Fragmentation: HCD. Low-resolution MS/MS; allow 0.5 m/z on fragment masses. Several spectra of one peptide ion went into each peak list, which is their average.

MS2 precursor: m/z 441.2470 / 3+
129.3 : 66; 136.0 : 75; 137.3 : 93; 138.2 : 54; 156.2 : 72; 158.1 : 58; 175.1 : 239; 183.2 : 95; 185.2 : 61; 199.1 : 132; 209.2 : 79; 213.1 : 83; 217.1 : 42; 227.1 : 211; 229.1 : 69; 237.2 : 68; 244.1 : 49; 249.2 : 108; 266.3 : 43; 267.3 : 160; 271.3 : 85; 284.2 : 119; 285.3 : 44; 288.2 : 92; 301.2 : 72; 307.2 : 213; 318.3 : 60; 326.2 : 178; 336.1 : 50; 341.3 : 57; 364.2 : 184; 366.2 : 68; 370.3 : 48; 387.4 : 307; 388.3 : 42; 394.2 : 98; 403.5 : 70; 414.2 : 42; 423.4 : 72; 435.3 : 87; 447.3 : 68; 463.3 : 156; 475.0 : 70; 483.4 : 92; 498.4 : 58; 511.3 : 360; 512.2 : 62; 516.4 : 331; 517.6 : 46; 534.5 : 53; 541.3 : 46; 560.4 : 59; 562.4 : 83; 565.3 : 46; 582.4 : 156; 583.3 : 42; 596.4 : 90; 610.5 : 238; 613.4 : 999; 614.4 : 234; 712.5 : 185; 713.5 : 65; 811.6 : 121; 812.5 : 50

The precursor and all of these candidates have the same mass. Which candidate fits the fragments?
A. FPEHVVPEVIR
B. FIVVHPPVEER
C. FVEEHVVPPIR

A fits best. A count of matched b and y ions gives 12 for A, 4 for B and 3 for C.

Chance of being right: 0.99
Marked peaks: y5 at 613.4, b4 at 511.3, y4 at 516.4, y3 at 387.4, y1 at 175.1, b5 at 610.5, y5 iso1 at 614.4, y5^2 at 307.2, b2-H2O at 227.1, y6 at 712.5, y7 at 811.6, y2 at 288.2, y5-NH3 at 596.4, precursor-H2O^3 at 435.3, y2-NH3 at 271.3, y8^2 at 475.0, y6 iso1 at 713.5, b4 iso1 at 512.2, y4-H2O at 498.4, y1-NH3 at 158.1, y7 iso1 at 812.5, y3-NH3 at 370.3, y4 iso1 at 517.6, y3 iso1 at 388.3, a2 at 217.1